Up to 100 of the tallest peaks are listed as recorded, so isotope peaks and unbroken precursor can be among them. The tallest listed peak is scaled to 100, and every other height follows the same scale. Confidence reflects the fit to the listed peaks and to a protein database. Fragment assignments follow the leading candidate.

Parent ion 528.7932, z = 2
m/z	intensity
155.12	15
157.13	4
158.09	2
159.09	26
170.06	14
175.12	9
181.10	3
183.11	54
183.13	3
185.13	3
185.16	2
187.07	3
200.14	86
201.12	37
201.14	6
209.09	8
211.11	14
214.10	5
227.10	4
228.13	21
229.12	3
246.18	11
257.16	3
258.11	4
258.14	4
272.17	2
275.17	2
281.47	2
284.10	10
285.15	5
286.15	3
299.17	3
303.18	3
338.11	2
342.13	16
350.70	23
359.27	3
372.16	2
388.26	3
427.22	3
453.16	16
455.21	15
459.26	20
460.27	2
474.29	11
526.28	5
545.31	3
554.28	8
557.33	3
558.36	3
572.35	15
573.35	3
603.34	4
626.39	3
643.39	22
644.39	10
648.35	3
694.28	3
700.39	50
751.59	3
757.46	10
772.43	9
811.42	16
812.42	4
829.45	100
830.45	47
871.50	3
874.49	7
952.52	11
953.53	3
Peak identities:
175.12,y1
303.18,y3
459.26,y5
572.35,y6
643.39,y7
772.43,y8
829.45,y9
228.13,b2
285.15,b3
811.42,b9
158.09,y1-NH3
286.15,y3-NH3
211.11,b2-NH3
200.14,a2
257.16,a3
157.13,internal AL-CO
185.13,internal AL
187.07,internal GE
258.11,internal GEA
201.14,a2 13C
573.35,y6 13C
644.39,y7 13C
812.42,b9 13C
830.45,y9 13C
Candidate: NIGEALGVGAR, 0.99
Precursor error: -0.5 ppm; Bonds covered: 8 of 10; Source protein: Cytochrome c domain-containing protein (PA1941, Q9I2G3); Species: Pseudomonas aeruginosa; Observed mass: 1055.572 Da
Probably co-isolated: EVEPEDLVK, charge 2, m/z 529.27; its peaks: b2 229.12, y2 246.18, y3 359.27, b4 455.21, y4 474.29, y6 700.39

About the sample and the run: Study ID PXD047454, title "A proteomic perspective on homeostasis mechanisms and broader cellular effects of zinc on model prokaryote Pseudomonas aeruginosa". This one is from Pseudomonas aeruginosa PAO1. Proteomic study of how zinc availability affects Pseudomonas aeruginosa, comparing cultures grown in M9 minimal medium with or without 14.2 µM added Zn2+. Strain MPAO1 and a cntM knockout unable to make the zinc-complexing metabolite pseudopaline were used, with biological triplicates analysed by both DDA and DIA. Conditions of this sample: material: cells; medium: M9 minimal medium; time: 16 h (mid-log phase). The sample was digested using trypsin. Which instrument? Q Exactive.